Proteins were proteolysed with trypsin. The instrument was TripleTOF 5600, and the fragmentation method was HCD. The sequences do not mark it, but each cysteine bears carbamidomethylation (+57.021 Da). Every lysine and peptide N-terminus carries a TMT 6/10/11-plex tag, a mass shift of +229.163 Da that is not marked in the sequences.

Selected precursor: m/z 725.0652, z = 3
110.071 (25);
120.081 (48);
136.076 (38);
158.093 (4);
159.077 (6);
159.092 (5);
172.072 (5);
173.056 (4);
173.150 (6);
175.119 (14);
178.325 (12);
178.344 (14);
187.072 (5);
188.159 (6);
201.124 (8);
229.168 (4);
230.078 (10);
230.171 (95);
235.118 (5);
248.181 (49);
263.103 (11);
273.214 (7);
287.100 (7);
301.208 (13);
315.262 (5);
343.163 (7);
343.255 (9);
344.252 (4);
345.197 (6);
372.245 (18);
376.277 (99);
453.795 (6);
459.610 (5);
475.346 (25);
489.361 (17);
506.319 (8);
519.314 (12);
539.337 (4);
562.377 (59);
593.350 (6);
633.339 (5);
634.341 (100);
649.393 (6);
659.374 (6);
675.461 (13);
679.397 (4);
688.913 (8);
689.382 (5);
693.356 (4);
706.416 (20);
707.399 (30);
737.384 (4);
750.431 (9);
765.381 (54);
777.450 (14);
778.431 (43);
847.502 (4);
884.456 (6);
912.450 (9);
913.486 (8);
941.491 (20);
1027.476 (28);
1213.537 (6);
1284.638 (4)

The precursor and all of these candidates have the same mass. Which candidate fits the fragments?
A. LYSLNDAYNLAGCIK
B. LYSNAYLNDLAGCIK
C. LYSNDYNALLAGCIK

Pick B, LYSNAYLNDLAGCIK. Matched b and y ions stand at 8 for A, 11 for B and 9 for C.

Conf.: 99%
Marked peaks:
  376.277 y1
  489.361 y2
  649.393 y3
  706.416 y4
  777.450 y5
  343.255 b1
  506.319 b2
  593.350 b3
  707.399 b4
  778.431 b5
  941.491 b6
  345.197 y4-NH3²⁺
  689.382 b4-H2O
  315.262 a1
  679.397 a4
  343.163 internal LND
  136.076 immonium Y
  230.171 whole tag
Likely co-fragmented peptide: AAFDMFDADGGGDISVK (3+, m/z 725.37): b2 372.245, y2 475.346, b3 519.314, y3 562.377, b4 634.341, y4 675.461, b5 765.381, b6 912.450, b7 1027.476, b9 1213.537